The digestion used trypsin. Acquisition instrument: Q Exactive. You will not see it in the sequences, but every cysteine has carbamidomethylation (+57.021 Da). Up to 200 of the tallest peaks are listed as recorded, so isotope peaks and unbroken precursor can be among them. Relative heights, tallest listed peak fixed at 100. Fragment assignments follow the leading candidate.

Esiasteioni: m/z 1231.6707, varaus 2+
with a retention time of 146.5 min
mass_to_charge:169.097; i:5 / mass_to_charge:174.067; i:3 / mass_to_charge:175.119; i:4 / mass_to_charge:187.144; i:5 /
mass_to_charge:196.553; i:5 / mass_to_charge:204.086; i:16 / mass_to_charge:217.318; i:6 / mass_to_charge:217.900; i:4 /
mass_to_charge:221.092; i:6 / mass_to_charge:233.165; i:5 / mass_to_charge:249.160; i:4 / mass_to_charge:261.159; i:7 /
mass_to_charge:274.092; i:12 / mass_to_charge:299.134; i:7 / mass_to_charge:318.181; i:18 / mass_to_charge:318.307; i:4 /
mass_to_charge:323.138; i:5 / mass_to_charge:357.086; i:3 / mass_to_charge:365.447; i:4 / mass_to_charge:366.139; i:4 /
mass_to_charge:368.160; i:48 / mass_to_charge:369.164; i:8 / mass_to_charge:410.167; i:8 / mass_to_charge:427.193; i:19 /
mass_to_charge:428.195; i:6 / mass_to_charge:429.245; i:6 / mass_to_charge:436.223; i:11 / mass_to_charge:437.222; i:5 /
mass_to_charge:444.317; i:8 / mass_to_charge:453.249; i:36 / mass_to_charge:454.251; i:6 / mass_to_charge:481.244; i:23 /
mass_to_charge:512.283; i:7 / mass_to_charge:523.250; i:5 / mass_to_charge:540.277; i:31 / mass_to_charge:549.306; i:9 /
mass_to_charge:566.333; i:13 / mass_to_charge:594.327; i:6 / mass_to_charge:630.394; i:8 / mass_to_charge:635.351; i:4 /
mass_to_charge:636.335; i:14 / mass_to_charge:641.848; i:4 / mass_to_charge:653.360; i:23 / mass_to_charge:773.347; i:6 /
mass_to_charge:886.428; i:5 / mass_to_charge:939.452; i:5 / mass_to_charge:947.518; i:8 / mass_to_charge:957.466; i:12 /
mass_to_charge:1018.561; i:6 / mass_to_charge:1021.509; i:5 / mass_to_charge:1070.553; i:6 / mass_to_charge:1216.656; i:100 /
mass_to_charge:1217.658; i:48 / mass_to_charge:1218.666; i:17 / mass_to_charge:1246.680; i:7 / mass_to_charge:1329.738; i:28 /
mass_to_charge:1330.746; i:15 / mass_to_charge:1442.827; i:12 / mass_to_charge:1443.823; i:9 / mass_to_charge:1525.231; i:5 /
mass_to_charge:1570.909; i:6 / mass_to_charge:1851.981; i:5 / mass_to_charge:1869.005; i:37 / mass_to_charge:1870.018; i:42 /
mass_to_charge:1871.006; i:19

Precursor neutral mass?
Neutral mass = 2 × (m/z − 1.00728) = 2461.327 Da.

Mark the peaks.
444.317 y4
630.394 y5
947.518 y8
1018.561 y9
1216.656 y11
1329.738 y12
1442.827 y13
1869.005 y17
221.092 b2
368.160 b3
481.244 b4
594.327 b5
1246.680 b11
1851.981 y17-NH3
453.249 a4
566.333 a5
233.165 internal FI-CO
261.159 internal FI
299.134 internal PSN
318.181 internal GFI
427.193 internal PSNQ
540.277 internal PSNQI
653.360 internal PSNQII
369.164 b3 M+1
428.195 internal PSNQ M+1
454.251 a4 M+1
1217.658 y11 M+1
1218.666 y11 M+2
1330.746 y12 M+1
1443.823 y13 M+1
1870.018 y17 M+1
1871.006 y17 M+2

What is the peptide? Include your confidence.
* YGFILPSNQIIPTASETWLALK	99%